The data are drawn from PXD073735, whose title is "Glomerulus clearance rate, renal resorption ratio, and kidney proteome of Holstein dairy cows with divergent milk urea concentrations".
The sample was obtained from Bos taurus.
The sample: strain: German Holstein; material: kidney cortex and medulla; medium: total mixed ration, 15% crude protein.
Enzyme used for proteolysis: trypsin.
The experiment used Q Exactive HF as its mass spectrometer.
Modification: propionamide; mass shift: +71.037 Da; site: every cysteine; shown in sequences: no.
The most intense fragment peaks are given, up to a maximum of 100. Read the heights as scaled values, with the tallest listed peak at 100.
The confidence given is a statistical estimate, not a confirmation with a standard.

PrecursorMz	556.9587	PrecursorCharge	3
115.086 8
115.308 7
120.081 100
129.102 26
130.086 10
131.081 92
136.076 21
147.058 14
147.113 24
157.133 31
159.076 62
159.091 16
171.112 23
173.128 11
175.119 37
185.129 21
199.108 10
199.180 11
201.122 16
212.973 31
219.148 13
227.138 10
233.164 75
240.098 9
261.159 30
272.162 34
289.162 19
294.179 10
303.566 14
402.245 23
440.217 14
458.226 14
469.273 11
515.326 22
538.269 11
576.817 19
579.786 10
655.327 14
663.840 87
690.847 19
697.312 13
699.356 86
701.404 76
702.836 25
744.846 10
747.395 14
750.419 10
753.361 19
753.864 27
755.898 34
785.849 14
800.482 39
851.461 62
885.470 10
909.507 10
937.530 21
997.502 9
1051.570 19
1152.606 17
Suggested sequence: SALACTNHVWLLNR
Match confidence: 0.99
PTMs: only the fixed ones
Chemical formula: C73H117N23O20S
Calculated monoisotopic mass: 1667.8566 Da
Species: Bos taurus
Order not fixed by the main ion series: S1-A2
Ions assigned: 131.081 (a2), 157.133 (internal AL-28), 159.076 (b2), 159.091 (immonium W), 175.119 (y1), 185.129 (internal AL), 272.162 (b3), 289.162 (y2), 402.245 (y3), 469.273 (y7^2), 515.326 (y4), 576.817 (y9^2), 655.327 (y10-17^2), 663.840 (y10^2), 690.847 (b12^2), 699.356 (y11^2), 701.404 (y5), 747.395 (y12-17^2), 755.898 (y12^2), 800.482 (y6), 937.530 (y7), 1051.570 (y8), 1152.606 (y9)